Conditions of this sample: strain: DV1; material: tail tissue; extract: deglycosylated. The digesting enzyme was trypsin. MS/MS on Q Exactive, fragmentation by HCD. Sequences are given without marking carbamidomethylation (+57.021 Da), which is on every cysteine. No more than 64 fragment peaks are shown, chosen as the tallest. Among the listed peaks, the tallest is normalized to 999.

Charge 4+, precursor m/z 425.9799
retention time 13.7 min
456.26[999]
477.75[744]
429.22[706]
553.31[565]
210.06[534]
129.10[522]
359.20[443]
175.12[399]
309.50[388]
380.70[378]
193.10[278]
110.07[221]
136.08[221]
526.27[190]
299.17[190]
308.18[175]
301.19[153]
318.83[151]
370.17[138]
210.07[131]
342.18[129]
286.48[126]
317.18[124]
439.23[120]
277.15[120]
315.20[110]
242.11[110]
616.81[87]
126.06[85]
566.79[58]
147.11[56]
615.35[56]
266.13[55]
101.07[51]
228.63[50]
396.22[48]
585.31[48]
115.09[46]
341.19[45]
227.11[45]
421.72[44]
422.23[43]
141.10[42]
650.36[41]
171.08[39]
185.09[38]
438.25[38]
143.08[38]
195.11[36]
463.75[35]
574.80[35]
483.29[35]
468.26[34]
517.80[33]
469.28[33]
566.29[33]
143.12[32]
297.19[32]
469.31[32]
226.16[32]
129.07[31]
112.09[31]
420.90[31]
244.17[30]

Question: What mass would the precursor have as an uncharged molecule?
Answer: 1699.890 Da, the result of (m/z minus 1.00728) times 4.

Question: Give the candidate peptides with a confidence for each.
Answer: TKQHHQPPPPPPPSR (firm, 98%)

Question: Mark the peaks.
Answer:
  101.07 Q immonium
  110.07 H immonium
  112.09 R-NH3 immonium
  175.12 y1
  185.09 internal-PS
  195.11 internal-PP
  228.63 y4++
  266.13 internal-QH
  286.48 b7+++
  318.83 b8+++
  341.19 y3-H2O
  342.18 y3-NH3
  359.20 y3
  380.70 b6++
  421.72 prec-NH3++++
  429.22 b7++
  438.25 y4-H2O
  439.23 y4-NH3
  456.26 y4
  477.75 b8++
  526.27 b9++
  553.31 y5
  566.29 b10-NH3++
  574.80 b10++
  650.36 y6